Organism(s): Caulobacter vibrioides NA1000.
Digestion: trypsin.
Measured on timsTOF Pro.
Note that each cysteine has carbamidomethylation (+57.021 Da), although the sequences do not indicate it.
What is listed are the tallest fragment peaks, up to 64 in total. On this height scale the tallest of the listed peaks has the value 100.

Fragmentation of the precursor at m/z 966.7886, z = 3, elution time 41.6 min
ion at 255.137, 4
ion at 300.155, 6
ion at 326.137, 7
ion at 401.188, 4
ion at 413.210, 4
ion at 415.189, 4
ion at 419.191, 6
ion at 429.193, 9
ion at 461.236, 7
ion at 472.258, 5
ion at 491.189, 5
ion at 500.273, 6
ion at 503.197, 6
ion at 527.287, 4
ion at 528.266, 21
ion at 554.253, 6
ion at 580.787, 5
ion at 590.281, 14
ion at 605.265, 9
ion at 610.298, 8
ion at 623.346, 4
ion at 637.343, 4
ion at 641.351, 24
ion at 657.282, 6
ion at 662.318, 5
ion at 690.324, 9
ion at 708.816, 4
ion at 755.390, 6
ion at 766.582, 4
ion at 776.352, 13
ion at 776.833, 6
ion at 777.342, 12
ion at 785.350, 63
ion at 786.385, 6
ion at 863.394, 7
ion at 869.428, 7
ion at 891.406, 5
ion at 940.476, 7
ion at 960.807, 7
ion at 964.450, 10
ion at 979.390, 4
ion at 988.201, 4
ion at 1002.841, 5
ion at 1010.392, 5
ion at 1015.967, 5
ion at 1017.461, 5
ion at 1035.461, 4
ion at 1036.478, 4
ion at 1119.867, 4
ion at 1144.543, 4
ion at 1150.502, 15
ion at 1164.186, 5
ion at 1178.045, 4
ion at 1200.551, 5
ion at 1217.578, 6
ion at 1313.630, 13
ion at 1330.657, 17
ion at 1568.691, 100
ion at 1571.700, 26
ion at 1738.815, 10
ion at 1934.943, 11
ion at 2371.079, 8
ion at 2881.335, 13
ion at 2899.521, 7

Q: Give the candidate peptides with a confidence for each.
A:
1) EVDALINNAGYGLPGTYDATSWEDQAK [confident, 99%]

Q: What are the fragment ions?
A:
internal DAL: 300.16
b3-18: 326.14
b4: 415.19
internal PGTY: 419.19
y4: 461.24
a5: 500.27
b5: 528.27
y5: 590.28
b6-18: 623.35
b6: 641.35
y11^2: 657.28
b7: 755.39
y6: 776.35
y7: 863.39
b8: 869.43
b9: 940.48
y8: 964.45
y9-18: 1017.46
y9: 1035.46
y10: 1150.50
b12-17: 1200.55
b12: 1217.58
b13-17: 1313.63
b13: 1330.66
y14: 1568.69
y16: 1738.82
b19: 1934.94
y22: 2371.08

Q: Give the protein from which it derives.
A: Ketoacyl reductase hetN (hetN, A0A0H3C620), residues 81 to 107.